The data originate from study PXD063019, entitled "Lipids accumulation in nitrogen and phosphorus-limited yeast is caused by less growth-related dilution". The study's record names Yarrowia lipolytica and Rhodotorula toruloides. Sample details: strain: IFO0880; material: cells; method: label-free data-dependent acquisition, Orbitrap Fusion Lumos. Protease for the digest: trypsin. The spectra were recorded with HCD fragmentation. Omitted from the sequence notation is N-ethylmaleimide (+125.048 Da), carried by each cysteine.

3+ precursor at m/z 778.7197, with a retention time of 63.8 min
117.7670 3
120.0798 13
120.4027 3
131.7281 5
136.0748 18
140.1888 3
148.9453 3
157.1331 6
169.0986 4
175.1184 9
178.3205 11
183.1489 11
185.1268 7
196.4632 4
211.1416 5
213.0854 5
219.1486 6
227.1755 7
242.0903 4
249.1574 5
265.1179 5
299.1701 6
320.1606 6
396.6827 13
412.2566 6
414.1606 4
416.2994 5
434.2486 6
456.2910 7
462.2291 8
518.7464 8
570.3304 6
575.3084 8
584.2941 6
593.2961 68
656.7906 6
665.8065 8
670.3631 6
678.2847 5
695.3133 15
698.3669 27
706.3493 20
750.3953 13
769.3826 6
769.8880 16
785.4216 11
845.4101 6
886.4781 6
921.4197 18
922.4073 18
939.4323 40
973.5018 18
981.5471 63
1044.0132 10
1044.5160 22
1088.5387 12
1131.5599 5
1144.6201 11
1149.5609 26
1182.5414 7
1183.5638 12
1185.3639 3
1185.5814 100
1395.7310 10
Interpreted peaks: y11 1185.5814, y11++ 593.2961, b9 939.4323, y13++ 698.3669, b11 1149.5609, y9 973.5018, b9-NH3 922.4073, b9-H2O 921.4197, b7 695.3133, b8++ 396.6827, imm. F 120.0798, y10 1088.5387, y7 785.4216, internal PL-CO 183.1489, y13 1395.7310, y1 175.1184, b10++ 518.7464, internal IA 185.1268, y4 456.2910, y8 886.4781, y11-H2O++ 584.2941, internal IA-CO 157.1331, y5 570.3304, b11-H2O 1131.5599, internal PL 211.1416, b7-NH3 678.2847, internal PD 213.0854, internal AP 169.0986
Shortlist: {"QHGSVDAPFPLPDSTSQNPIAR": 0.99}
Precursor mass error: -1.2 ppm
Bond coverage: 12 of 21
Precursor neutral mass: 2333.137 Da